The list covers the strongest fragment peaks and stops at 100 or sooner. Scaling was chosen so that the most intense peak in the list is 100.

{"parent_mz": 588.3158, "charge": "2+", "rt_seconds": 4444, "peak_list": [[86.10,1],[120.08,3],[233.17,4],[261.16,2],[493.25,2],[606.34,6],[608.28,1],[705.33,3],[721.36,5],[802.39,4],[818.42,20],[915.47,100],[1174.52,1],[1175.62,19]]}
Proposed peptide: FIPPDGNFRL, probability 90%
Formula: C56H82N14O14; Backbone bonds with an ion: 4 of 9; Neutral mass: 1174.617 Da; Residues the ladder does not order: F1-I2, G6-L10
Peaks accounted for: 86.10 immonium L/I | 120.08 immonium F | 233.17 a2 | 261.16 b2 | 606.34 y5 | 721.36 y6 | 818.42 y7 | 915.47 y8 | 1175.62 precursor

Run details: This one is from Homo sapiens. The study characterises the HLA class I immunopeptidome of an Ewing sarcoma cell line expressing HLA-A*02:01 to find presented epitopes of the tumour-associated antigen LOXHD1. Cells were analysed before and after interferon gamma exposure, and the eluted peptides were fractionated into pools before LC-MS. Experimental condition: run type: fraction series; strain: SK-N-MC expressing HLA-A*02:01; material: cells; health: Ewing sarcoma; treatment: untreated; extract: HLA class I peptides (bb7.2 immunoprecipitation); fraction: 6. The analysis was done without digesting the sample with a protease. Note that the instrument was Orbitrap Fusion.